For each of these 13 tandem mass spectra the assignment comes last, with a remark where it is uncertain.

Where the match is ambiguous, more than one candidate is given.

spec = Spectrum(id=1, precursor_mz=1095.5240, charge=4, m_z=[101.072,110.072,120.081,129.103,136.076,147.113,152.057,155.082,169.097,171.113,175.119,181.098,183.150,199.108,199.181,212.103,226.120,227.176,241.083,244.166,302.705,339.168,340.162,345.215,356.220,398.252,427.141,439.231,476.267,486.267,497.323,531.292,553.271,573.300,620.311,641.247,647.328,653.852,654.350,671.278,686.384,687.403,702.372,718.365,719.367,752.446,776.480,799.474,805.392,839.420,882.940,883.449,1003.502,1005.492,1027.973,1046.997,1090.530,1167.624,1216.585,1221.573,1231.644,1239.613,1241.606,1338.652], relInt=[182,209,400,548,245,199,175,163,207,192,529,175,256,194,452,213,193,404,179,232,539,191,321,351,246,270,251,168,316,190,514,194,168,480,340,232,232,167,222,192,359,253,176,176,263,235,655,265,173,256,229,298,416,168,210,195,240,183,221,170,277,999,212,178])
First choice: LQRVPS(ph)LPPTQEVEEEGPMQGMVSPNQVPASHQTSPTASR isolated at M+2
P(correct): 0.85
Other contenders: none
Fragment assignments: [(175.119, "y1"), (531.292, "y5"), (719.367, "y7"), (1239.613, "y12"), (620.311, "y12^2"), (839.420, "y16^2"), (882.940, "y17^2"), (1090.530, "y21^2"), (398.252, "b3"), (497.323, "b4"), (486.267, "b8^2"), (776.480, "b7-98"), (340.162, "int PNQ"), (439.231, "int PNQV"), (101.072, "immonium Q"), (110.072, "immonium H"), (883.449, "y17^2 M+1")]

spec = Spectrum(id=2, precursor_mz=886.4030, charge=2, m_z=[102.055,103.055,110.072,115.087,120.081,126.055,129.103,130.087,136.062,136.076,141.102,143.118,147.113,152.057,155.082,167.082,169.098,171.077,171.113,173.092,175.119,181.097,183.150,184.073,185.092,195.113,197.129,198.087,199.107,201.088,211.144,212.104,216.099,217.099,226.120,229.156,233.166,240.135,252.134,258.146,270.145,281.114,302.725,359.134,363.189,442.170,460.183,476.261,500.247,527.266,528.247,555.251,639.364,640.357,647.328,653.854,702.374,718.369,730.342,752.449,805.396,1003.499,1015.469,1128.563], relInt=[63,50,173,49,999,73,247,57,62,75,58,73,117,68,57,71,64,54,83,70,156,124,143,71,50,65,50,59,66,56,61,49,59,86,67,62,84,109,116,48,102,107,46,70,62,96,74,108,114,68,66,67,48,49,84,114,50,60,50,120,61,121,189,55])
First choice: LS(ph)FNTIGDLTEHSEK isolated at M+1
P(correct): 0.55
Other contenders: LSFNT(ph)IGDLTEHSEK isolated at M+1 [0.30]
Fragment assignments, assuming the first: [(147.113, "y1"), (363.189, "y3"), (500.247, "y4"), (730.342, "y6"), (1015.469, "y9"), (1128.563, "y10"), (129.103, "y1-18"), (130.087, "y1-17"), (258.146, "y2-18"), (102.055, "immonium E"), (110.072, "immonium H"), (120.081, "immonium F")]

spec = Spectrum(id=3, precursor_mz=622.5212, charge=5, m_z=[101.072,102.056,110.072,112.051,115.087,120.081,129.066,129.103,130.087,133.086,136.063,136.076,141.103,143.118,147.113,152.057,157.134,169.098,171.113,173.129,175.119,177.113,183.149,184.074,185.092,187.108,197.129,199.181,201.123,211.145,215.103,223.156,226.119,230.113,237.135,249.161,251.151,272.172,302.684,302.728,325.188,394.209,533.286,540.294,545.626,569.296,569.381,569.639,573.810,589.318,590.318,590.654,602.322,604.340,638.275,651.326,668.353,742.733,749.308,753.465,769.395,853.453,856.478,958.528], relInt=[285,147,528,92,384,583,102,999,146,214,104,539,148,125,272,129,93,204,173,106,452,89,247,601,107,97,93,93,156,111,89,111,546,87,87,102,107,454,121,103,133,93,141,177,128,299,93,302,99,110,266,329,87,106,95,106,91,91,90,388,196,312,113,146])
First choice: APQVHPTPHLPHPPQAPLPQVTQAQS(ph)PR isolated at M+2
P(correct): 0.90
Other contenders: none
Fragment assignments: [(175.119, "y1"), (272.172, "y2"), (638.275, "y5"), (169.098, "b2"), (533.286, "b5"), (545.626, "b15^3"), (853.453, "b16^2"), (569.296, "b16^3"), (958.528, "b18^2"), (540.294, "y5-98"), (668.353, "y6-98"), (749.308, "y6-17"), (769.395, "y7-98"), (141.103, "a2"), (325.188, "int PQV"), (394.209, "int PPQA"), (101.072, "immonium Q"), (110.072, "immonium H")]

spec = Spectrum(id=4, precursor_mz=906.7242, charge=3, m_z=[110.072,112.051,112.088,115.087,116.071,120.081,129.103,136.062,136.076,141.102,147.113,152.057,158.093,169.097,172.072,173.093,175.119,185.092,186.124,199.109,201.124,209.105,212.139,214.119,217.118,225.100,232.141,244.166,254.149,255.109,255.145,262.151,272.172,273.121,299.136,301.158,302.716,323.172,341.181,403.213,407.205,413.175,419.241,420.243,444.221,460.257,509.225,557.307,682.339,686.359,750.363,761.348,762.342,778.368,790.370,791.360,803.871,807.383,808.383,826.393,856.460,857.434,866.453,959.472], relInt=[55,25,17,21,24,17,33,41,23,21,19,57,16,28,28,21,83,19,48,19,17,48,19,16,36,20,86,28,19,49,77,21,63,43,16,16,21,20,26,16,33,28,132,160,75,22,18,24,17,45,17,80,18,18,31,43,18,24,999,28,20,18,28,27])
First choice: HAPTPPPPAPES(ph)DDDEEGIEIPDGR
P(correct): 0.90
Other contenders: none
Fragment assignments: [(175.119, "y1"), (232.141, "y2"), (444.221, "y4"), (557.307, "y5"), (686.359, "y6"), (856.460, "y8"), (209.105, "b2"), (407.205, "b4"), (301.158, "b6^2"), (866.453, "b9"), (158.093, "y1-17"), (110.072, "immonium H"), (112.088, "immonium R-17")]

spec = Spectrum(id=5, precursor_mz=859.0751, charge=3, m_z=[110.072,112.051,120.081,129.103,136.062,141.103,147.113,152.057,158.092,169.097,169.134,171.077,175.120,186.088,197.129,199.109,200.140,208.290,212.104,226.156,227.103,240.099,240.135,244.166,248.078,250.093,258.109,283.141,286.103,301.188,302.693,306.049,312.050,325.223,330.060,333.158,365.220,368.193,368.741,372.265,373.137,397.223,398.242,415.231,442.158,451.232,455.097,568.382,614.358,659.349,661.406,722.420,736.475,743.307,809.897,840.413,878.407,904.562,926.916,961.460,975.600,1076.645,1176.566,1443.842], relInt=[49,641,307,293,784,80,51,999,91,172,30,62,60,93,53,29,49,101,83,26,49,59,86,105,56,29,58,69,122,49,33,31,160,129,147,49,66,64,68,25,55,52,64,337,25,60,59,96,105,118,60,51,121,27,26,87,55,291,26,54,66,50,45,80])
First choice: DSTSST(ph)PESSAPAAQTAPAPAPVKPK isolated at M+2
P(correct): 0.45
Other contenders: DSTSSTPESS(ph)APAAQTAPAPAPVKPK isolated at M+2 [0.10]; DSTSSTPES(ph)SAPAAQTAPAPAPVKPK isolated at M+2 [0.10]; DS(ph)TSSTPESSAPAAQTAPAPAPVKPK isolated at M+2 [0.05]
Fragment assignments, assuming the first: [(147.113, "y1"), (244.166, "y2"), (372.265, "y3"), (568.382, "y5"), (736.475, "y7"), (368.741, "y7^2"), (904.562, "y9"), (975.600, "y10"), (1076.645, "y11"), (1443.842, "y15"), (722.420, "y15^2"), (129.103, "y1-18"), (226.156, "y2-18"), (286.103, "b3-18"), (373.137, "b4-18")]

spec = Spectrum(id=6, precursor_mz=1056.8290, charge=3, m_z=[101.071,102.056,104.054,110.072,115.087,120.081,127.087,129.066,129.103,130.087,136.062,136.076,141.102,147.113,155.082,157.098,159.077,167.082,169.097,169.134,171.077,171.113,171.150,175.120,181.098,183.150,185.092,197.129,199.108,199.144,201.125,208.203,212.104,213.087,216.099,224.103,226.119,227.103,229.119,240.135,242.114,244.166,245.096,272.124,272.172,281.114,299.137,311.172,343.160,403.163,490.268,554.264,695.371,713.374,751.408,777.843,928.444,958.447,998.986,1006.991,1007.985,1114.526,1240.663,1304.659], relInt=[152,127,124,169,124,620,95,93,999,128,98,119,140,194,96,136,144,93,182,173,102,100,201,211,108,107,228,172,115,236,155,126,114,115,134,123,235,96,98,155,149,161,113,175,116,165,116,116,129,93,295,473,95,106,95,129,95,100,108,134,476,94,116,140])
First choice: ASTTSQLS(ph)VDLEDEHGIPQIGQQVPM(ox)YK isolated at M+1
P(correct): 0.25
Other contenders: ASTTS(ph)QLSVDLEDEHGIPQIGQQVPM(ox)YK isolated at M+1 [0.10]; AST(ph)TSQLSVDLEDEHGIPQIGQQVPM(ox)YK isolated at M+1 [0.10]; ASTT(ph)SQLSVDLEDEHGIPQIGQQVPM(ox)YK isolated at M+1 [0.05]
Fragment assignments, assuming the first: [(147.113, "y1"), (554.264, "y4"), (1304.659, "y11"), (928.444, "y16^2"), (159.077, "b2"), (129.103, "y1-18"), (130.087, "y1-17"), (490.268, "y4-64"), (1240.663, "y11-64"), (242.114, "b3-18"), (343.160, "b4-18"), (101.071, "immonium Q"), (102.056, "immonium E"), (104.054, "immonium M"), (110.072, "immonium H"), (136.076, "immonium Y")]

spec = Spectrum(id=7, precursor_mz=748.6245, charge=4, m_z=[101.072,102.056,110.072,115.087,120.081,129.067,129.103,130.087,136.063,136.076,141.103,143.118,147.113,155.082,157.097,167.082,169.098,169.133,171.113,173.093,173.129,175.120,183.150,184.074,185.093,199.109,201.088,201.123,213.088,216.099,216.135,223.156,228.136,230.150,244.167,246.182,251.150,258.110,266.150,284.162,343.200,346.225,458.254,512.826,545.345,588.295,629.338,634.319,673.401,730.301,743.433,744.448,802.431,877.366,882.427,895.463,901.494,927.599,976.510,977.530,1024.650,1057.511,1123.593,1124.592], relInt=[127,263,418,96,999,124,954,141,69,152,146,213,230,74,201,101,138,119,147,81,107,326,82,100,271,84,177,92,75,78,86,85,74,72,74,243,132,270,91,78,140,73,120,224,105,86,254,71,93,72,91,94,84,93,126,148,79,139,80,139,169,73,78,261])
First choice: SPVQQTKPS(ph)PAPTSTTADSKVESKPDVK isolated at M+1
P(correct): 0.75
Other contenders: SPVQQT(ph)KPSPAPTSTTADSKVESKPDVK isolated at M+1 [0.10]
Fragment assignments, assuming the first: [(147.113, "y1"), (246.182, "y2"), (458.254, "y4"), (673.401, "y6"), (802.431, "y7"), (901.494, "y8"), (895.463, "y17^2"), (185.093, "b2"), (284.162, "b3"), (129.103, "y1-18"), (130.087, "y1-17"), (343.200, "y3-18"), (167.082, "b2-18"), (266.150, "b3-18"), (157.097, "a2"), (101.072, "immonium Q"), (102.056, "immonium E")]

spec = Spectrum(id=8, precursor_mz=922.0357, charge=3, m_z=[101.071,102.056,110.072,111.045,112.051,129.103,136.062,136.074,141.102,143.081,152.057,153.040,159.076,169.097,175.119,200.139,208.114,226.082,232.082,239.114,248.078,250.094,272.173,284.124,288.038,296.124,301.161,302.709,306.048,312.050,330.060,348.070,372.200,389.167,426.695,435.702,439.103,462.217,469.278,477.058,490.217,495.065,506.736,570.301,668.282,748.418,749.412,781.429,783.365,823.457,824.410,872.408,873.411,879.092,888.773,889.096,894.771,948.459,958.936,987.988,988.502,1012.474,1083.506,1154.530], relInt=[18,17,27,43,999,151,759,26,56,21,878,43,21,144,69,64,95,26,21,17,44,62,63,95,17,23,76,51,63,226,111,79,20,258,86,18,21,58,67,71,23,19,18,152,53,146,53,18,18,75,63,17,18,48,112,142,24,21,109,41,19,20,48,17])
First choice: HTSISEQSAAAAQDSGSDNGT(ph)PTAGS(ph)R isolated at M+1
P(correct): 0.30
Other contenders: HTSISEQSAAAAQDSGS(ph)DNGTPTAGS(ph)R isolated at M+1 [0.30]; HTSISEQSAAAAQDS(ph)GSDNGTPTAGS(ph)R isolated at M+1 [0.25]
Fragment assignments, assuming the first: [(175.119, "y1"), (668.282, "y6"), (239.114, "b2"), (783.365, "b7"), (435.702, "b8^2"), (1012.474, "b10"), (506.736, "b10^2"), (1083.506, "b11"), (301.161, "y3-98"), (372.200, "y4-98"), (570.301, "y6-98"), (426.695, "b8-18^2"), (462.217, "b9-18^2"), (101.071, "immonium Q"), (102.056, "immonium E"), (110.072, "immonium H")]

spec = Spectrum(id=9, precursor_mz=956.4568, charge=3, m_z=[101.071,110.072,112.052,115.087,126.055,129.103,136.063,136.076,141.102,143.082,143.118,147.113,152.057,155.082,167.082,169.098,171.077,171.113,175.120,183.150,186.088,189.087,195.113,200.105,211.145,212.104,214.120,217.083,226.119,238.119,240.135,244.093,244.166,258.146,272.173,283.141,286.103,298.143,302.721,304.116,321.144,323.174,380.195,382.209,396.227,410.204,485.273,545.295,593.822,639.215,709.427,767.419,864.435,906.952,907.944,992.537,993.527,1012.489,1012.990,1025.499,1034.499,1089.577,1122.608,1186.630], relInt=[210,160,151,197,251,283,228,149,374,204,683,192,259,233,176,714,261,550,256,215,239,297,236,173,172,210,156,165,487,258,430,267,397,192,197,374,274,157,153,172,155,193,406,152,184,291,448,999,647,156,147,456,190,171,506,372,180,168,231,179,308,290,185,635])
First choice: YPPS(ph)PNYPYGPGAPAAPPPQPQQAAPR isolated at M+1
P(correct): 0.25
Other contenders: YPPSPNYPY(ph)GPGAPAAPPPQPQQAAPR isolated at M+1 [0.20]; YPPSPNY(ph)PYGPGAPAAPPPQPQQAAPR isolated at M+1 [0.10]
Fragment assignments, assuming the first: [(175.120, "y1"), (272.173, "y2"), (767.419, "y7"), (992.537, "y9"), (1089.577, "y10"), (545.295, "y10^2"), (1186.630, "y11"), (593.822, "y11^2"), (212.104, "int GPG"), (226.119, "int PGA"), (240.135, "int APA"), (283.141, "int GPGA"), (323.174, "int PPQ"), (639.215, "int PS(ph)PNY"), (101.071, "immonium Q"), (136.076, "immonium Y")]

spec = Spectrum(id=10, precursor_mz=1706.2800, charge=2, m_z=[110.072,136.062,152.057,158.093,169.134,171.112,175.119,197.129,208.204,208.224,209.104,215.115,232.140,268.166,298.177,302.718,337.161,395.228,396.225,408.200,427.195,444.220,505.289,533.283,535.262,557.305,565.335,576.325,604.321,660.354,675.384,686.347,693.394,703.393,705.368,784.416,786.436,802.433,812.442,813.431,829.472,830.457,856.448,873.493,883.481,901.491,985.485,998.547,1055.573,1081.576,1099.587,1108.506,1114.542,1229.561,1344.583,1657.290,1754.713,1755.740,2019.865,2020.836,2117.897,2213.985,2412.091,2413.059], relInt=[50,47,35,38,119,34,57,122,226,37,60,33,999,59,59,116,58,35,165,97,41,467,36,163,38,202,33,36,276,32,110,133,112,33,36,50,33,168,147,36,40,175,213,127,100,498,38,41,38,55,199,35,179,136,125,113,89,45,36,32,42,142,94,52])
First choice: TPVPVAQHAPTPPPPAPES(ph)DDDEEGIEIPDGR isolated at M+1
P(correct): 0.98
Other contenders: none
Fragment assignments: [(175.119, "y1"), (232.140, "y2"), (444.220, "y4"), (557.305, "y5"), (686.347, "y6"), (856.448, "y8"), (985.485, "y9"), (1114.542, "y10"), (1229.561, "y11"), (1344.583, "y12"), (2020.836, "y18"), (298.177, "b3"), (395.228, "b4"), (565.335, "b6"), (693.394, "b7"), (830.457, "b8"), (901.491, "b9"), (998.547, "b10"), (1099.587, "b11"), (158.093, "y1-17"), (215.115, "y2-17"), (427.195, "y4-17"), (1754.713, "y16-98"), (2019.865, "y19-98"), (2213.985, "y21-98"), (2412.091, "y23-98"), (675.384, "b7-18"), (812.442, "b8-18"), (813.431, "b8-17"), (883.481, "b9-18"), (1081.576, "b11-18"), (171.112, "a2"), (873.493, "a9"), (169.134, "int PV-28"), (197.129, "int PV"), (209.104, "int HA"), (268.166, "int PVA"), (337.161, "int AQH"), (396.225, "int PVAQ"), (408.200, "int AQHA"), (533.283, "int PVAQH"), (604.321, "int PVAQHA"), (110.072, "immonium H")]

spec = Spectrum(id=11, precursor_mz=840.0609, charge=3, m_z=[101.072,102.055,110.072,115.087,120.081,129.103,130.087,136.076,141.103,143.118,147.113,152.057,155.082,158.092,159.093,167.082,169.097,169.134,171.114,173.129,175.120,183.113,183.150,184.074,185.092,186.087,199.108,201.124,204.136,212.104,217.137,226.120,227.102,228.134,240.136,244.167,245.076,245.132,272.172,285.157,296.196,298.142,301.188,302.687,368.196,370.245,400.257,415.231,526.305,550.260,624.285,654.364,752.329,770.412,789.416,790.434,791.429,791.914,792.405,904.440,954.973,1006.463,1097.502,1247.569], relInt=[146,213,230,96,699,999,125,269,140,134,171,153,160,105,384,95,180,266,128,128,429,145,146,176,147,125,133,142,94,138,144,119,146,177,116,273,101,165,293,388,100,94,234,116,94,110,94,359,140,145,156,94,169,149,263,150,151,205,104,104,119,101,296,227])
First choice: RTNSSKLSLTT(ph)PGSGGQVDNSSSR isolated at M+2
P(correct): 0.15
Other contenders: RTN(deam)SS(ph)KLSLTTPGSGGQVDNSSSR isolated at M+1 [0.15]; RTNS(ph)SKLSLTTPGSGGQVDNSSSR isolated at M+2 [0.10]; RTNSS(ph)KLSLTTPGSGGQVDNSSSR isolated at M+2 [0.05]
Fragment assignments, assuming the first: [(175.120, "y1"), (550.260, "y5"), (1006.463, "y10"), (1247.569, "y13"), (624.285, "y13^2"), (158.092, "y1-17"), (770.412, "b7-17"), (101.072, "immonium Q")]

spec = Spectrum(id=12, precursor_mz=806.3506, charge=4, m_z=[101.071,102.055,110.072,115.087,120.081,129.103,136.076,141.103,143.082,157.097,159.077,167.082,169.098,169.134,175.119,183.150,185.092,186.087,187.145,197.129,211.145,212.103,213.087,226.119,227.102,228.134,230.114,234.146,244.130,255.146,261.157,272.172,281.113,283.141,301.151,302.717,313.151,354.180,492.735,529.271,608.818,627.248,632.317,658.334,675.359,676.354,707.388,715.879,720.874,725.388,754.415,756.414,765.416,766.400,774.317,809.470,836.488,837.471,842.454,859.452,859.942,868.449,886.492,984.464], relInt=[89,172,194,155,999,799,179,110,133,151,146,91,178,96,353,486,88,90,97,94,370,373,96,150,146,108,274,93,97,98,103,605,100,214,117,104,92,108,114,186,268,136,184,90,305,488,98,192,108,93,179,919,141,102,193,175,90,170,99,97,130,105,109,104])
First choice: GVSDKPVAPEEMS(ph)PHPDDTPAPLFSTS(ph)PR isolated at M+1
P(correct): 0.40
Other contenders: GVSDKPVAPEEMSPHPDDT(ph)PAPLFSTS(ph)PR isolated at M+1 [0.30]; GVSDKPVAPEEMS(ph)PHPDDTPAPLFS(ph)TSPR isolated at M+1 [0.05]
Fragment assignments, assuming the first: [(175.119, "y1"), (272.172, "y2"), (627.248, "y5"), (774.317, "y6"), (984.464, "y8"), (492.735, "y8^2"), (157.097, "b2"), (244.130, "b3"), (754.415, "b8"), (255.146, "y2-17"), (529.271, "y5-98"), (886.492, "y8-98"), (226.119, "b3-18"), (129.103, "a2"), (102.055, "immonium E"), (110.072, "immonium H"), (120.081, "immonium F")]

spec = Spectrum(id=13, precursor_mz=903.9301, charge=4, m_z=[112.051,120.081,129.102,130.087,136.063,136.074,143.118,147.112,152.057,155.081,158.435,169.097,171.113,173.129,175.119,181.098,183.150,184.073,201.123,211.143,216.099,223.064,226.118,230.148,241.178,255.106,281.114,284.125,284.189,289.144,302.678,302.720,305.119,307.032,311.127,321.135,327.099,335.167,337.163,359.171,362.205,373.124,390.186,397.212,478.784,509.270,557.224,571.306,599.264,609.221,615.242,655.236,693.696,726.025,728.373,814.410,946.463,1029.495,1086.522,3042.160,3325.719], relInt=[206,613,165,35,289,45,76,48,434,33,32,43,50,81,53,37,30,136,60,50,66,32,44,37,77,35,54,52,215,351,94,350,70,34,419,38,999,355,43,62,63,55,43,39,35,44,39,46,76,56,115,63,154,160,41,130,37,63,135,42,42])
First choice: TNPFNSITT(ph)PGGLVSPTAGASSAFGLGSGAFASFGSAK isolated at M+1
P(correct): 0.20
Other contenders: TNPFNSITTPGGLVS(ph)PTAGASSAFGLGSGAFASFGSAK isolated at M+1 [0.15]; TNPFNS(ph)ITTPGGLVSPTAGASSAFGLGSGAFASFGSAK isolated at M+1 [0.10]; TNPFNSIT(ph)TPGGLVSPTAGASSAFGLGSGAFASFGSAK isolated at M+1 [0.05]
Fragment assignments, assuming the first: [(147.112, "y1"), (362.205, "y4"), (509.270, "y5"), (814.410, "y8"), (1029.495, "y11"), (1086.522, "y12"), (216.099, "b2"), (129.102, "y1-18"), (130.087, "y1-17"), (201.123, "y2-17"), (120.081, "immonium F")]

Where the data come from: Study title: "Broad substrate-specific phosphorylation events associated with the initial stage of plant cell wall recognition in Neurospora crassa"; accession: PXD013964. The sample analysed here came from Neurospora crassa. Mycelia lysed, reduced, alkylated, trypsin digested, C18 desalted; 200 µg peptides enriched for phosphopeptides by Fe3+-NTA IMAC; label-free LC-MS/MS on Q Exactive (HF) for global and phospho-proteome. Digest: trypsin.